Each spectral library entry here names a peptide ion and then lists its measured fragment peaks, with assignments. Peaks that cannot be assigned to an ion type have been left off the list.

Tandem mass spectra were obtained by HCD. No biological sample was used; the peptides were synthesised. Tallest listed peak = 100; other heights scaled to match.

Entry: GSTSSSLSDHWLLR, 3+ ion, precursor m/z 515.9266
[110.071, 1.7] = imm H
[117.066, 8.8] = a2
[127.050, 1.2] = b2-18
[145.061, 11.0] = b2
[159.092, 1.1] = imm W
[161.092, 6.0] = internal-ST-28
[171.077, 5.7] = internal-ST-18
[175.119, 5.2] = y1
[189.087, 7.7] = internal-ST
[228.098, 17.2] = b3-18
[288.203, 4.0] = y2
[315.130, 6.0] = b4-18
[362.717, 6.3] = y5^2
[401.287, 6.4] = y3
[420.229, 2.2] = y6^2
[463.746, 16.6] = y7^2
[467.909, 9.1] = y12^3
[509.923, 21.3] = parent-18^3
[520.288, 14.4] = y8^2
[554.801, 1.6] = y9-18^2
[563.804, 31.9] = y9^2
[587.367, 11.9] = y4
[598.315, 7.7] = y10-18^2
[607.320, 78.9] = y10^2
[641.831, 9.6] = y11-18^2
[650.836, 100.0] = y11^2
[692.354, 4.9] = y12-18^2
[692.856, 5.1] = y12-18^2 13C
[701.360, 55.7] = y12^2
[724.426, 4.6] = y5
[839.455, 2.8] = y6
[926.486, 8.0] = y7
[1039.575, 1.3] = y8
[1126.599, 1.1] = y9
How sure: 0.99

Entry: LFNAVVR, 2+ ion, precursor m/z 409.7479
[120.081, 26.5] = imm F
[175.119, 4.0] = y1
[186.087, 1.1] = internal-NA
[233.165, 54.1] = a2
[261.159, 19.4] = b2
[262.118, 2.0] = internal-FN
[274.187, 4.1] = y2
[353.206, 3.4] = y6^2
[373.255, 8.7] = y3
[375.201, 4.0] = b3
[400.738, 1.0] = parent-18^2
[401.236, 3.4] = parent-17^2
[444.293, 16.7] = y4
[446.239, 2.3] = b4
[541.311, 4.1] = y5-17
[558.336, 100.0] = y5
[688.378, 3.8] = y6-17
[705.403, 21.9] = y6
How sure: 0.99